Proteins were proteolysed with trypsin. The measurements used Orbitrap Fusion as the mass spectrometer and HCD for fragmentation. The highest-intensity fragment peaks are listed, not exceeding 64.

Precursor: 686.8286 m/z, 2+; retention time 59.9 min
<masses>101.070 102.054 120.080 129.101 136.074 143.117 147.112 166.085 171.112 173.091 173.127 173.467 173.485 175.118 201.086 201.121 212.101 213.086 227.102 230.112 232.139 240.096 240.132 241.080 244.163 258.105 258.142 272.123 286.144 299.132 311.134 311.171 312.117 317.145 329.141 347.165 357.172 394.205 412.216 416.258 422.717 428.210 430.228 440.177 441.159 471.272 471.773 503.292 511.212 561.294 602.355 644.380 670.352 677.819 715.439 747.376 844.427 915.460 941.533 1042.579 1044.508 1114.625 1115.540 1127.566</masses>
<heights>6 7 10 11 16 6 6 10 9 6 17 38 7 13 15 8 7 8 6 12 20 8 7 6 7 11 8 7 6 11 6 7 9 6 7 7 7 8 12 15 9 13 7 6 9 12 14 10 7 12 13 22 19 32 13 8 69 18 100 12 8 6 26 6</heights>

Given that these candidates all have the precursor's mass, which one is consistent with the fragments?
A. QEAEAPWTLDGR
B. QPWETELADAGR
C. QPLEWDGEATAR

A
For the b and y ions, the match counts are 12 for A, 2 for B and 1 for C.

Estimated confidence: confident
Marked peaks:
101.070	a1+
102.054	E immonium
175.118	y1+
230.112	a2+
232.139	y2+
240.096	b2-H2O+
241.080	b2-NH3+
258.105	b2+
272.123	internal AEA
311.134	b3-H2O+
312.117	b3-NH3+
329.141	b3+
347.165	y3+
422.717	y7++
440.177	b4-H2O+
441.159	b4-NH3+
511.212	b5-H2O+
561.294	y5+
677.819	precursor-H2O++
747.376	y6+
844.427	y7+
915.460	y8+
1044.508	y9+
1115.540	y10+
Probable second peptide in the scan: LGSATPELVSLQR/2 at m/z 685.88, with b2+ 171.112, b3+ 258.142, y3+ 416.258, b5+ 430.228, y4+ 503.292, y5+ 602.355, y6+ 715.439, y8+ 941.533, y9+ 1042.579